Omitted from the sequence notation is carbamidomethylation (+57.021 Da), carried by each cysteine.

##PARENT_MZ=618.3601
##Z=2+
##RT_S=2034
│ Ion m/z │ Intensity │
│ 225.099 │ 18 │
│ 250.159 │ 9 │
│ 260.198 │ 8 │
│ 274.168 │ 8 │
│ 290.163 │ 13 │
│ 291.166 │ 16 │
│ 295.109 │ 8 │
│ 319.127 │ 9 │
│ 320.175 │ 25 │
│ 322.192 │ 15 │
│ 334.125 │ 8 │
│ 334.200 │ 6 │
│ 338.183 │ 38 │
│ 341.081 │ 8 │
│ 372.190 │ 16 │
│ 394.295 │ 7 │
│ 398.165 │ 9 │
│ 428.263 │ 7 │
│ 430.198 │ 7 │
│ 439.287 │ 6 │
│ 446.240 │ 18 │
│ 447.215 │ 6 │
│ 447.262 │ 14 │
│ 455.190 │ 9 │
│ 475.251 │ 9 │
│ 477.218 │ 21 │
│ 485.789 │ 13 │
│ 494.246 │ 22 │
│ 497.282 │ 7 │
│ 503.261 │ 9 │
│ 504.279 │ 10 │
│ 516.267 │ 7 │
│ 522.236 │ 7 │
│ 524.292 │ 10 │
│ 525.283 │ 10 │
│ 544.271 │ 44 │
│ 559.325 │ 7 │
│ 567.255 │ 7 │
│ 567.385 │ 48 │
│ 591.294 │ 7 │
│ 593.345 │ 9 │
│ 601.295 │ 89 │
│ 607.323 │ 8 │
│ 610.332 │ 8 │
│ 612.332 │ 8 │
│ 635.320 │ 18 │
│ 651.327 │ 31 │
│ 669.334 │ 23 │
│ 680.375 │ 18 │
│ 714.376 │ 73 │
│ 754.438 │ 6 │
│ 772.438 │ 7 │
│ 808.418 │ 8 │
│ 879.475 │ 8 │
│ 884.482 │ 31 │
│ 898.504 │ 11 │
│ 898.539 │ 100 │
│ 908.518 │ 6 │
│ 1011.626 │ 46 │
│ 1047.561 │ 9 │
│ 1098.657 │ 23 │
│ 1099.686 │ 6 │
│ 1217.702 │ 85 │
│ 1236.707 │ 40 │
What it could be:
  HSIPFSPPIIK - very strong, 99%
Elemental formula: C60H94N14O14
Mass error: -1.4 ppm
Bond coverage: 5 of 10
Source protein: Signal peptidase I (CCNA_01629, A0A0H3C8K1)
Residues: 74-84
Measured neutral mass: 1234.706 Da
Peak labels:
* 225.099 = b2
* 260.198 = y2
* 320.175 = b3-18
* 338.183 = b3
* 567.385 = y5
* 651.327 = b6-18
* 669.334 = b6
* 898.539 = y8
* 1011.626 = y9
* 1098.657 = y10

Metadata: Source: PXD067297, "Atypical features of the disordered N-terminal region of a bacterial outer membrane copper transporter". organism=Caulobacter vibrioides NA1000. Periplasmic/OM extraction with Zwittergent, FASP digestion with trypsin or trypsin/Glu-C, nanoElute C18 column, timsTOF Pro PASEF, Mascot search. Sample details: strain: NA1000; medium: PYE. The sample was digested using trypsin. Spectra were acquired on timsTOF Pro.